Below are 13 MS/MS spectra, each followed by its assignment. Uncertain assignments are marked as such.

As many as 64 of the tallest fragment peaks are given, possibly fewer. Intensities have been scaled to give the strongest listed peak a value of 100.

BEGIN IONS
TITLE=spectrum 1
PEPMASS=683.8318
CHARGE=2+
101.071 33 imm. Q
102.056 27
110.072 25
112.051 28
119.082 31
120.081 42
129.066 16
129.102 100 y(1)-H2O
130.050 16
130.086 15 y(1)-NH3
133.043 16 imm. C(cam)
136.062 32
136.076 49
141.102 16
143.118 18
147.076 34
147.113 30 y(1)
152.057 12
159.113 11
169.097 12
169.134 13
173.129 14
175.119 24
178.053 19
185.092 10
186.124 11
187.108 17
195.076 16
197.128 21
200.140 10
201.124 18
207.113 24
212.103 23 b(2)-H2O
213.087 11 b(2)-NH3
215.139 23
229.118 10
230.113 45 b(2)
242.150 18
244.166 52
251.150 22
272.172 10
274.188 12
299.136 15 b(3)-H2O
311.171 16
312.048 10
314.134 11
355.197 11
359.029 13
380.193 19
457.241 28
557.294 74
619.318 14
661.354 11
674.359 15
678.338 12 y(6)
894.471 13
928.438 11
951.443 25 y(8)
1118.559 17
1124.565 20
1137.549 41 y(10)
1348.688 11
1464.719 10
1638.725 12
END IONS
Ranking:
* TQSVC[Carbamidomethyl]LDDTTVK	75%
* other	25%

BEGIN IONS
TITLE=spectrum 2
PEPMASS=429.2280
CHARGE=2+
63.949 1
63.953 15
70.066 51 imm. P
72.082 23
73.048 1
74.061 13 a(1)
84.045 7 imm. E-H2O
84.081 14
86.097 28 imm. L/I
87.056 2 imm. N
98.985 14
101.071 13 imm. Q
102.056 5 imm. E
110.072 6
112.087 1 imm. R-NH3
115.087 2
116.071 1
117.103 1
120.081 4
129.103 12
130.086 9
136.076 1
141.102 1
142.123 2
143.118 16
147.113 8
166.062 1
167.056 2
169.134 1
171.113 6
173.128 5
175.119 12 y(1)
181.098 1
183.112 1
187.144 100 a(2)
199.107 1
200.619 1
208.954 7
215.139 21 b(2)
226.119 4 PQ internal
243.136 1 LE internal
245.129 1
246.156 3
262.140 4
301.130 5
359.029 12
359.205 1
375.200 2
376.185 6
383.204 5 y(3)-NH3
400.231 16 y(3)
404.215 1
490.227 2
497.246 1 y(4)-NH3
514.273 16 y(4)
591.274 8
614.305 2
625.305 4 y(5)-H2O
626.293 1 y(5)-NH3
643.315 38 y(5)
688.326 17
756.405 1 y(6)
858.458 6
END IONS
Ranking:
* TLENPQR	99%

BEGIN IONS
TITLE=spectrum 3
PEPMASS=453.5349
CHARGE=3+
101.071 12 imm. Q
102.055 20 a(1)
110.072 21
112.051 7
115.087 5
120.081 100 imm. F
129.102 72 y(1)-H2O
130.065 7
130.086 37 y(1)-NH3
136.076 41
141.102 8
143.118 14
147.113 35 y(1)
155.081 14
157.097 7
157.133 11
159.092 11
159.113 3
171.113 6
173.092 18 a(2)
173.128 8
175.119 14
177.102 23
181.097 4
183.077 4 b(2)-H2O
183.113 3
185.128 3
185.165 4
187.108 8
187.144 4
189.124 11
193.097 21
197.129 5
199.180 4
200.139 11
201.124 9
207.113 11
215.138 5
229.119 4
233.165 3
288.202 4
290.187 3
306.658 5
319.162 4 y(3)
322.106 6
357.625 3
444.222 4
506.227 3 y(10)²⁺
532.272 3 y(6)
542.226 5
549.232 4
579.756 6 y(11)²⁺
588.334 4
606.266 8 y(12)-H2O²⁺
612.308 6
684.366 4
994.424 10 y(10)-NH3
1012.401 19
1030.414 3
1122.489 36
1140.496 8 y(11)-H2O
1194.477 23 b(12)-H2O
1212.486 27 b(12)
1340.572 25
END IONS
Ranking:
* EAFQEALAAAGDK and a calcium ion in place of two protons (+37.947 Da), position not fixed by the fragments	35%
* other	65%

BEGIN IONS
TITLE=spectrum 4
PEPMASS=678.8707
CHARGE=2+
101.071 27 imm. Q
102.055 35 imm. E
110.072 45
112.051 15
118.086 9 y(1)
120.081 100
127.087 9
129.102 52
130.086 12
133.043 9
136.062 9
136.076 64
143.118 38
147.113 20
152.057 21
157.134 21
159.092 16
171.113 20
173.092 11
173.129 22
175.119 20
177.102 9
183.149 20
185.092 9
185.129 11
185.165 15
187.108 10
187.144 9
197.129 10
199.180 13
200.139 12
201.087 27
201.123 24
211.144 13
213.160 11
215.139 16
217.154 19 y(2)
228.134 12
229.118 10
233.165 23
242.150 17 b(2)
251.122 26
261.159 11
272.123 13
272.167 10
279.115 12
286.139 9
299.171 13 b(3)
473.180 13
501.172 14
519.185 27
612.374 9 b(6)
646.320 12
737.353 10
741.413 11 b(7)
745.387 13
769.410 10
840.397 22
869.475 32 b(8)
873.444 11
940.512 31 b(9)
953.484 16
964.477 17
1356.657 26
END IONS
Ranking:
* IQGLTVEQAEAVV	90%

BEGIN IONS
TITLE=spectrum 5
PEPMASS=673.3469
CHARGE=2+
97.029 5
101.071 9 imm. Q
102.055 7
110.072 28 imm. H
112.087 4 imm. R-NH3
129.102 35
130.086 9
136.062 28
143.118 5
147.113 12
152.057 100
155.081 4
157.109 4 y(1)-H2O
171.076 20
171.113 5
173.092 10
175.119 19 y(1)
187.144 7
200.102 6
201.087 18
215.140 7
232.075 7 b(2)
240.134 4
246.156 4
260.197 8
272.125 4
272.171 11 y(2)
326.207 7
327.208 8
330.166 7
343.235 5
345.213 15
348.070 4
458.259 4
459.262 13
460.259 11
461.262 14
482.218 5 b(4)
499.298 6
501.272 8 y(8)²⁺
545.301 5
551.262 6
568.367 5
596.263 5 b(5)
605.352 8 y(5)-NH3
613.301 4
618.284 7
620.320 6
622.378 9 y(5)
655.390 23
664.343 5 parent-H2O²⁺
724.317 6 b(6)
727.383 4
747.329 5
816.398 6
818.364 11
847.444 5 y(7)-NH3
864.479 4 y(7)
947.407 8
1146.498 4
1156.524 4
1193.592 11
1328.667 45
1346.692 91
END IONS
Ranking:
* C[Carbamidomethyl]ALHNQPPRPR	90%

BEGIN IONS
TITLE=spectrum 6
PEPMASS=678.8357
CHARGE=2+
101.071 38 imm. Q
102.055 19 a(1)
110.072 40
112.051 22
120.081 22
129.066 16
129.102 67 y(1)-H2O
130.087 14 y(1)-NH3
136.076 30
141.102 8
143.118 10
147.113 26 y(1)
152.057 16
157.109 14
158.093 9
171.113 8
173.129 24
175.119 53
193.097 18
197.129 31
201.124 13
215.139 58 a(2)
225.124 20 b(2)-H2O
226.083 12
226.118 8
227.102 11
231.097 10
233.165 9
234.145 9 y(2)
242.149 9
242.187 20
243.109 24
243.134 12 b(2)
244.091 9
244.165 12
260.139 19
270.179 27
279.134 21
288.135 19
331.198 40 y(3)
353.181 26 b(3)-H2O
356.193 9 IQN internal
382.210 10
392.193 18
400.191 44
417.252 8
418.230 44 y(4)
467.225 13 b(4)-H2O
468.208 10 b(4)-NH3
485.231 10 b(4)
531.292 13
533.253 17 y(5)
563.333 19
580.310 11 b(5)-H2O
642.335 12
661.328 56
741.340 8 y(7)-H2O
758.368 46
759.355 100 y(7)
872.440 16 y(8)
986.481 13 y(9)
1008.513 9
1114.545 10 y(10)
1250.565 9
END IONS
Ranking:
* EIQNLPEN[Deamidated]SPSK	99%

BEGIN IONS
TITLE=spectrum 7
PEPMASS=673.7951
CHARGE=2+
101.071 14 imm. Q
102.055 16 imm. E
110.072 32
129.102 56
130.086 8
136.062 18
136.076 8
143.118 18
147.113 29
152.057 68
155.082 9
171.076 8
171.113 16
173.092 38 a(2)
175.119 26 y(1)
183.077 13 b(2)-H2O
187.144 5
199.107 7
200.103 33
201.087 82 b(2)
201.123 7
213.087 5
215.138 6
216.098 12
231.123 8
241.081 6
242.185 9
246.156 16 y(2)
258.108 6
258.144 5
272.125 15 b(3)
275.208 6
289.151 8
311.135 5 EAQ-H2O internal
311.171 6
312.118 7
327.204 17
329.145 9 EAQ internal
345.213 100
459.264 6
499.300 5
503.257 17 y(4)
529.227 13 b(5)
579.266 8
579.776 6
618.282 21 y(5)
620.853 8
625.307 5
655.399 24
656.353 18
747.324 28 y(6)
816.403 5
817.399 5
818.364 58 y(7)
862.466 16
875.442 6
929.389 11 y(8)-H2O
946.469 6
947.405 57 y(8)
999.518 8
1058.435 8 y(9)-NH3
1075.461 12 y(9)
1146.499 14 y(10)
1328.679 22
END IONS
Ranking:
* AEAQEAEDQQ[Deamidated]AR	60%
* AEAQEAEDQ[Deamidated]QAR	40%
Positional isomers that this scan does not fully resolve.

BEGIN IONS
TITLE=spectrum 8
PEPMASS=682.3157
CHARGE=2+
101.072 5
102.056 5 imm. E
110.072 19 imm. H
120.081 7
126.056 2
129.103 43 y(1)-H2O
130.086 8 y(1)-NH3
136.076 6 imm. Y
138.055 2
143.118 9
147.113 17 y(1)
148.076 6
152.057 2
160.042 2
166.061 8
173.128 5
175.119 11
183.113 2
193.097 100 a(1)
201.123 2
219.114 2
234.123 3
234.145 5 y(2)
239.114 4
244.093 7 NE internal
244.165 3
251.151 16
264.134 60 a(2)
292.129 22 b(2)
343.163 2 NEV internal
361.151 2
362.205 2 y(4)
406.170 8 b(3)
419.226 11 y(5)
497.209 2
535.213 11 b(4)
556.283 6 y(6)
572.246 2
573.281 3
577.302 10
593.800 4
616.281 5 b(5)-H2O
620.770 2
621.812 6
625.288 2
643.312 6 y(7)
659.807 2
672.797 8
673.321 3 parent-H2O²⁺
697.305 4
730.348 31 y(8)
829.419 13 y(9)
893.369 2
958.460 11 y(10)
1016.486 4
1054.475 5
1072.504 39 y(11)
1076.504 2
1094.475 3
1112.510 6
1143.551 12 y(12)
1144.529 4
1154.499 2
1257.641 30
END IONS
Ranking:
* [Carbamidomethyl]-YANEVSSHGGASK	80%
* other	20%

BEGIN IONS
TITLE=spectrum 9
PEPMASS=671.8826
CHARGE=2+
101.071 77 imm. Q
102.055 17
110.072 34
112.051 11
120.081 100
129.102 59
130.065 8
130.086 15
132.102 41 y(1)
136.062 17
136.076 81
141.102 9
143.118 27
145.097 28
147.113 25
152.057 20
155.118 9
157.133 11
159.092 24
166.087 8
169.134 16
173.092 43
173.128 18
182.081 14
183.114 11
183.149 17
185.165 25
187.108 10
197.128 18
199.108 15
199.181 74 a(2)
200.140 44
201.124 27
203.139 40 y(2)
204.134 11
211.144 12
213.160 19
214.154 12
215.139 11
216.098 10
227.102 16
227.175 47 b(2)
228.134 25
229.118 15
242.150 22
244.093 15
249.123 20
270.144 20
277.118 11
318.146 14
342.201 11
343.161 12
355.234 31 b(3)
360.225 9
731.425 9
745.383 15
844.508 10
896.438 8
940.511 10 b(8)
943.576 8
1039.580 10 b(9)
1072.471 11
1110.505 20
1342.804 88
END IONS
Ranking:
* ILQINKDDVTAL	80%
* other	20%

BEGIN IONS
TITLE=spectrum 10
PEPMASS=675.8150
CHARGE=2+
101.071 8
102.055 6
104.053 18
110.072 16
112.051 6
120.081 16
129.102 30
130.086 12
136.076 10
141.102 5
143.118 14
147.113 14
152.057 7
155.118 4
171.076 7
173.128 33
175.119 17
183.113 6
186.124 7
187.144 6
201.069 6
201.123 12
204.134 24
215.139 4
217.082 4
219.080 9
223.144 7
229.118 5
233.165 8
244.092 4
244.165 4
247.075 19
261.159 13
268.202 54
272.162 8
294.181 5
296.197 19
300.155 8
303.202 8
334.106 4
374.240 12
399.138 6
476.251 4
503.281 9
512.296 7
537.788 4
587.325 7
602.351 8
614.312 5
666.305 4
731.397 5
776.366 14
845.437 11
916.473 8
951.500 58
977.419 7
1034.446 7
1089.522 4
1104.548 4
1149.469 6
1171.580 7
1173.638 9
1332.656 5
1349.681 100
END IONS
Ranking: unassigned

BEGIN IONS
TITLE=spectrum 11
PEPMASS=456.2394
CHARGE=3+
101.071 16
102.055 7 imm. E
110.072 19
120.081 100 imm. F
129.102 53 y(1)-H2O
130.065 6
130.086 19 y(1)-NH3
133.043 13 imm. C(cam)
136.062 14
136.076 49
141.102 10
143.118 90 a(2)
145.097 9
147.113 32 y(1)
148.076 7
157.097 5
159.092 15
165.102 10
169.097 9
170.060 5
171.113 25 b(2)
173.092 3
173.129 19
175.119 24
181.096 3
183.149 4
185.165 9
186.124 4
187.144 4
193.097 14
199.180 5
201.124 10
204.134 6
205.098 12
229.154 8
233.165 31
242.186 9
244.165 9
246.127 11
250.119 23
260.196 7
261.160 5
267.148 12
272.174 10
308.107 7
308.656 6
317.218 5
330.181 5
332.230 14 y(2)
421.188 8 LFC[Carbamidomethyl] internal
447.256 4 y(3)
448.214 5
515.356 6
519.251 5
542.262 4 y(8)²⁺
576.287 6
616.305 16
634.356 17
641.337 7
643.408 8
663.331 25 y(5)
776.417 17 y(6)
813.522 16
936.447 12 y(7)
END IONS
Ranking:
* AVLFC[Carbamidomethyl]LSEDK[Carbamidomethyl]K	75%
* other	25%

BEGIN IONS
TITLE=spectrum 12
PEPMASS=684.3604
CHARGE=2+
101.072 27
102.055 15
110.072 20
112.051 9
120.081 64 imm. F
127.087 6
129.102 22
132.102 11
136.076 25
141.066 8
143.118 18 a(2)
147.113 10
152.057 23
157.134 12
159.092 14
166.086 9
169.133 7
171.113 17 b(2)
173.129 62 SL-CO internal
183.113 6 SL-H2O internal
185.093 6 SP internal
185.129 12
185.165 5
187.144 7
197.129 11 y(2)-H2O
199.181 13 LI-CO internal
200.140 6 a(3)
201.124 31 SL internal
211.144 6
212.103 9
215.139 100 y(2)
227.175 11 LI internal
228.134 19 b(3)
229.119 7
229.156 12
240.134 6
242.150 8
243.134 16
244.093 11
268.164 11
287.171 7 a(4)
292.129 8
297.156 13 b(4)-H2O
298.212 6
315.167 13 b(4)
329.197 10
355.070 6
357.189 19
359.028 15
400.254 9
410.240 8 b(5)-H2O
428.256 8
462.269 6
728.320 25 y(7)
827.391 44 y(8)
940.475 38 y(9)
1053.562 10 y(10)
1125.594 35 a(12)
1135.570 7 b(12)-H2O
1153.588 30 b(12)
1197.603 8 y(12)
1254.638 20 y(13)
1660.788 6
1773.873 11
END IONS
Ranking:
* LGGSLIVAFEGSPV, carrying a sodium ion in place of a proton (+21.982 Da) at an undetermined site	90%

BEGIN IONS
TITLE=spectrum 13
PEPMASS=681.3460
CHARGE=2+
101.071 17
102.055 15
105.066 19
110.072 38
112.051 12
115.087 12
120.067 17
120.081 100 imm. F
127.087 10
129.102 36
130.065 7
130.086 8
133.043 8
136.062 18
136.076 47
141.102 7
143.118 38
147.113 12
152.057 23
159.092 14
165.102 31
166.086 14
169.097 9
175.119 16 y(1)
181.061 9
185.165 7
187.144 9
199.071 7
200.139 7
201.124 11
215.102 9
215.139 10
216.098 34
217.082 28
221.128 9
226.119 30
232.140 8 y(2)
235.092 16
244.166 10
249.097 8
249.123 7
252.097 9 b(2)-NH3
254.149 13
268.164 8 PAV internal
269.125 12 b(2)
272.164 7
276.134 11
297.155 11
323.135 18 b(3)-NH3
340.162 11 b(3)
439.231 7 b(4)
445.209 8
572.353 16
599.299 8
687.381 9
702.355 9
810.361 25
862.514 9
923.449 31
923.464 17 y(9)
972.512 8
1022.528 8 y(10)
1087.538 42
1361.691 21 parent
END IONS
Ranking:
* [Carbamidomethyl]-NPAVLSAASFDGR	35%
* other	65%

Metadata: The sample was taken from Mus musculus. The study asks how deficiency of insulin-degrading enzyme (IDE) affects protein homeostasis and the unfolded protein response in pancreatic beta cells. Islets from three IDE knockout and three wild-type non-obese diabetic (NOD) mice were compared by label-free proteomics, each sample injected three times. Cleavage enzyme: trypsin. Instrument for these spectra: timsTOF. Fragment m/z values are singly charged equivalents where a charge could be assigned, and as recorded otherwise.